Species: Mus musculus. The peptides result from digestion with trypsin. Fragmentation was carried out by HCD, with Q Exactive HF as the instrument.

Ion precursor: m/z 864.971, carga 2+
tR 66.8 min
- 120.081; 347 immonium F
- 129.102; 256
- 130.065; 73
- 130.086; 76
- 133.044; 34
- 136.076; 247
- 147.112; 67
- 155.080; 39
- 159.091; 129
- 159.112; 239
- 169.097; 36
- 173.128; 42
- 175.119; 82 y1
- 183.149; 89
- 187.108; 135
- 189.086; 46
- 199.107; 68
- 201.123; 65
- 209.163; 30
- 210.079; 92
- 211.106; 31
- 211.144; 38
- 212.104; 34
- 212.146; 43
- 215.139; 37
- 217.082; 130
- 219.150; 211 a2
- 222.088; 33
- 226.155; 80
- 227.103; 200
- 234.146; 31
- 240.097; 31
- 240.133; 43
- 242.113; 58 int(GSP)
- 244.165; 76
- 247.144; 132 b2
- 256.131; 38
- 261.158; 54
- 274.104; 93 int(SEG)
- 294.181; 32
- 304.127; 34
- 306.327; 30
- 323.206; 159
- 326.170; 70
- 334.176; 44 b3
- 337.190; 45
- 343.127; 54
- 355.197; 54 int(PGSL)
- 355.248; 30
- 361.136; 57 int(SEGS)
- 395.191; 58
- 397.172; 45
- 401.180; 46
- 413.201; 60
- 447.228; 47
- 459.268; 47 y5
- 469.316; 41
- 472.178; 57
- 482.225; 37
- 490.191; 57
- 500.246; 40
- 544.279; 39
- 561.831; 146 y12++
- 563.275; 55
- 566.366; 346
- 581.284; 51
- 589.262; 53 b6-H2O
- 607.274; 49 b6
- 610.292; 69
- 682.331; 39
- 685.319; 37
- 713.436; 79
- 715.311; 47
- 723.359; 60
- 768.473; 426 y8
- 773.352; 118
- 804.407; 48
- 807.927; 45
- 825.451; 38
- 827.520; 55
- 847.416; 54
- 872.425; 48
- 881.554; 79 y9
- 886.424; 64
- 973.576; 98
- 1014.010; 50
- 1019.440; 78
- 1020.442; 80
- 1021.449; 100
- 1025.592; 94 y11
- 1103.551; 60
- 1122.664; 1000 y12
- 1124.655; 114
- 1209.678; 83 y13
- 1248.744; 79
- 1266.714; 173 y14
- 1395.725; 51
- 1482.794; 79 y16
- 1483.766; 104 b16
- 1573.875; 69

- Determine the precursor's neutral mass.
  1727.927 Da, the result of (m/z minus 1.00728) times 2.

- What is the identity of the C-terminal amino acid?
  It is arginine (R).

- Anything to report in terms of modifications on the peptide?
  No, none.

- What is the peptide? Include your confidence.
  1. FVSEGSPGSLPVLAAAAR (0.99)